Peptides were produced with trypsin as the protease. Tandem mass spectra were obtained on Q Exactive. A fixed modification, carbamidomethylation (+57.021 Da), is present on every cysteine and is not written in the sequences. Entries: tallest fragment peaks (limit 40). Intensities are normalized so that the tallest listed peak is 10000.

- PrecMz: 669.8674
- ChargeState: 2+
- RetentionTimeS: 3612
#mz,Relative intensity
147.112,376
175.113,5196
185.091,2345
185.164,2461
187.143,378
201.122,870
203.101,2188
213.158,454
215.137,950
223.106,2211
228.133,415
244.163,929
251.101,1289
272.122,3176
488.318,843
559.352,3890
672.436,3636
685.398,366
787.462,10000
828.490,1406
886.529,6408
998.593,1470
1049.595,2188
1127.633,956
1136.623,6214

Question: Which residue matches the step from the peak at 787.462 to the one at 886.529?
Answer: Observed difference: 99.067. Matching residue: valine (V). Residue mass: 99.068.

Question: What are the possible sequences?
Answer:
  TTSYVDIATLVR 99%

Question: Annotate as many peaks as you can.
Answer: b2-H2O 185.091; internal LV-CO 185.164; internal TL-CO 187.143; b2 203.101; internal LV 213.158; internal TL 215.137; internal SY-CO 223.106; internal SY 251.101; b3-H2O 272.122; y4 488.318; y5 559.352; y6 672.436; y7 787.462; y8 886.529; y9 1049.595; y10 1136.623

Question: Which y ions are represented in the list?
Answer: y4, y5, y6, y7, y8, y9 and y10.